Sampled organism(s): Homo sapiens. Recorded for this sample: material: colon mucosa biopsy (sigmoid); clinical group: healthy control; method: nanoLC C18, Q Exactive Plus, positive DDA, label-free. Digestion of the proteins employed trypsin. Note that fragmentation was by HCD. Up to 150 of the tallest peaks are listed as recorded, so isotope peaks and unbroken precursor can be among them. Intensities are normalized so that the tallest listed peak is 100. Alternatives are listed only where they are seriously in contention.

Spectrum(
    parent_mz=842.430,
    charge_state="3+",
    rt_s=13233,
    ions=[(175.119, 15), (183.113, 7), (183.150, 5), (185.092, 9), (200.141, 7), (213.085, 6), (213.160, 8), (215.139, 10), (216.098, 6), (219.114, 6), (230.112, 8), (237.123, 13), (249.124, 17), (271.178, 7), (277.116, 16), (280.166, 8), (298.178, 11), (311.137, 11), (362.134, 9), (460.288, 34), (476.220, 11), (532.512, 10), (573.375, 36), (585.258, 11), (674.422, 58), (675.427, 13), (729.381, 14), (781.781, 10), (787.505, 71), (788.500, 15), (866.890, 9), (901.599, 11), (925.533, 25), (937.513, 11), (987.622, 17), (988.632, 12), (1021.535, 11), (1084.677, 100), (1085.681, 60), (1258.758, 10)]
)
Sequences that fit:
#1 FEQAFYTYDTSSPSILTLTAIR with an M+1 precursor [probable]
Matched intensity: 70%
Neutral mass: 2524.268 Da (M+1 peak)
Ions assigned:
* 1084.677 = y10
* 787.505 = y7
* 1085.681 = y10 iso1
* 674.422 = y6
* 573.375 = y5
* 460.288 = y4
* 249.124 = a2
* 987.622 = y9
* 277.116 = b2
* 175.119 = y1
* 675.427 = y6 iso1
* 988.632 = y9 iso1
* 476.220 = b4
* 298.178 = internal PSI
* 215.139 = internal LT
* 185.092 = internal SP
* 280.166 = internal PSI-H2O
* 271.178 = y2-NH3
* 219.114 = internal AF